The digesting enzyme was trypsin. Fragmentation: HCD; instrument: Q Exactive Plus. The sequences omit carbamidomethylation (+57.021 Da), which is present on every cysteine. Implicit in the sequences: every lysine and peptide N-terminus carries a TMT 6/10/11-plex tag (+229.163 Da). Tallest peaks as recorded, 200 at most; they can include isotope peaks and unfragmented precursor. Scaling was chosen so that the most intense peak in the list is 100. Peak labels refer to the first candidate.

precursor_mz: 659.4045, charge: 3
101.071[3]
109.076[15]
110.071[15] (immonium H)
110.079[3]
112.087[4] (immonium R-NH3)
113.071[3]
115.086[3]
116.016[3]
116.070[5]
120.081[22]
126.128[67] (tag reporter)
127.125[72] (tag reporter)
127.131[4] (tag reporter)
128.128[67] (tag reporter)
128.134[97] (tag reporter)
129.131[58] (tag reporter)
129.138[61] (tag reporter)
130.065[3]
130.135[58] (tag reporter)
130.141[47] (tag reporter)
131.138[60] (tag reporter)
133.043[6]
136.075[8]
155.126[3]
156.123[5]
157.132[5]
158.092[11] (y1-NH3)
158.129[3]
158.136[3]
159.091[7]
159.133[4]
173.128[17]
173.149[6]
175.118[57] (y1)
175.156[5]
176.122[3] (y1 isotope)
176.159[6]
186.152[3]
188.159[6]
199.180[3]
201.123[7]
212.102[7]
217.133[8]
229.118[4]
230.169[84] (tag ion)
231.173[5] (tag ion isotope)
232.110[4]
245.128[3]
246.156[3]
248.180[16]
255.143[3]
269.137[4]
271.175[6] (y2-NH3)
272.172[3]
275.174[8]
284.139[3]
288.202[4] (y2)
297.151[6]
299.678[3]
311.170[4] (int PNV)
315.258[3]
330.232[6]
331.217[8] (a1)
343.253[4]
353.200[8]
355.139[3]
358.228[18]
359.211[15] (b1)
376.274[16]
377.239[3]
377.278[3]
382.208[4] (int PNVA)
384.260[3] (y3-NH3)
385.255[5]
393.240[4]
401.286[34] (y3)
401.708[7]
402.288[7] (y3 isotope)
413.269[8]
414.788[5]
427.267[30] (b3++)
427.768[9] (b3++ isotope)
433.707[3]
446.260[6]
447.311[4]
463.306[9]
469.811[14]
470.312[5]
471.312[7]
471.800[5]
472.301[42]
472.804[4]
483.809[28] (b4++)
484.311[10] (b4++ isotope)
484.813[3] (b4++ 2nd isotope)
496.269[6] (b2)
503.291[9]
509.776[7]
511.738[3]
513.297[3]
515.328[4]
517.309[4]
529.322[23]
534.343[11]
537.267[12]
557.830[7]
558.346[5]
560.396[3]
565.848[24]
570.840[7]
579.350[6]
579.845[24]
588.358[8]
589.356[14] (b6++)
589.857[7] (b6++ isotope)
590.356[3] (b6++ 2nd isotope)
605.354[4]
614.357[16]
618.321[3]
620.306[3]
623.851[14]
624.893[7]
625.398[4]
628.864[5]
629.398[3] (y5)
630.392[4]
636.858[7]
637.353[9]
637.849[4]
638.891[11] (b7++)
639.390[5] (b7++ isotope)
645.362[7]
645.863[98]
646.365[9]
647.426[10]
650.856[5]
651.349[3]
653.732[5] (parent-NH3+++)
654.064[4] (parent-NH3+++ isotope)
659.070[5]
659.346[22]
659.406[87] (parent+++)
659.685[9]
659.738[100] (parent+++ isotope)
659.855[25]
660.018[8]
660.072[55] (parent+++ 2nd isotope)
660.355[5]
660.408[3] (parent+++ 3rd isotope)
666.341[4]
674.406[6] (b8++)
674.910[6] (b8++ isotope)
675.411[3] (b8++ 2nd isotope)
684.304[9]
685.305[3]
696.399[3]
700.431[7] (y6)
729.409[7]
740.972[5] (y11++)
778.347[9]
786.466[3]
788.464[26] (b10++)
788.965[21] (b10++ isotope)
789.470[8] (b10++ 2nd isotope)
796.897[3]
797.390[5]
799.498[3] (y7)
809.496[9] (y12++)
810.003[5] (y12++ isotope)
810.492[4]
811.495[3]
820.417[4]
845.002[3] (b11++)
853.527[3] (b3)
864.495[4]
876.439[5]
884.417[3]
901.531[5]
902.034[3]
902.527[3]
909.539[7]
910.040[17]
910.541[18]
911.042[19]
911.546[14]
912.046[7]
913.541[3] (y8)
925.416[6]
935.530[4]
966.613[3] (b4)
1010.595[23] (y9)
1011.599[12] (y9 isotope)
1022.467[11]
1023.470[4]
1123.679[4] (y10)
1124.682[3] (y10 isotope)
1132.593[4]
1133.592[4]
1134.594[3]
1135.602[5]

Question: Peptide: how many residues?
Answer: Its length is 13 residues.

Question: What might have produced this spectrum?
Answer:
- EHKLPNVALDLLR 99%

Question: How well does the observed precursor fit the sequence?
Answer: Calc. m/z 659.4068, error -3.4 ppm.

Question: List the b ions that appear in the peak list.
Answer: b1, b2, b3, b4, b6, b7, b8, b10 and b11.